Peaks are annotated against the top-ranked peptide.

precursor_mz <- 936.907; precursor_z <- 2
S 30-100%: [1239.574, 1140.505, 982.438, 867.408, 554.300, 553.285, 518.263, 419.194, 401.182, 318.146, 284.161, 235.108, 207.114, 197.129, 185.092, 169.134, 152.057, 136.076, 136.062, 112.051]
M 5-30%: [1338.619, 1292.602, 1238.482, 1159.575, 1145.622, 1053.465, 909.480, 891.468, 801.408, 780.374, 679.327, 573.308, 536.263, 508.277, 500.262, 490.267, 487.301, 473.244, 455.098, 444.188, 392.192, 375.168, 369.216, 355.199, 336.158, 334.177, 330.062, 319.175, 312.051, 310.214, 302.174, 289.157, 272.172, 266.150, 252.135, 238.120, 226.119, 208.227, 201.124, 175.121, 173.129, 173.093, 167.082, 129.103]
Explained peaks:
175.121  y1 +R
319.175  y3 +GS
553.285  y5 +PH
1238.482  y12
235.108  b2 +YA
336.158  b3 +T
536.263  b5 +TV
679.327  y7-H3PO4
780.374  y8-H3PO4
867.408  y9-H3PO4
982.438  y10-H3PO4
1053.465  y11-H3PO4
1140.505  y12-H3PO4
1239.574  y13-H3PO4
1338.619  y14-H3PO4
318.146  b3-H2O
419.194  b4-H2O
518.263  b5-H2O
207.114  a2
508.277  a5
173.093  int AT
173.129  int TV-CO
201.124  int TV
284.161  int TTV-H2O
302.174  int TTV
136.076  Imm-Y
Possible sequences:
#1 YATTVVSADSTGS[+79.9663]PHGSR 95%
Monoisotopic mass: 1871.8051 Da
Explained intensity: 48%
Residues the ladder does not order: Y1-A2, T4-V5, S7-S13, P14-H15, G16-S17

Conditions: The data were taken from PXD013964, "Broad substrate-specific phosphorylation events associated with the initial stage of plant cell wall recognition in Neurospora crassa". The sample originates from Neurospora crassa. Acquisition was done on Q Exactive.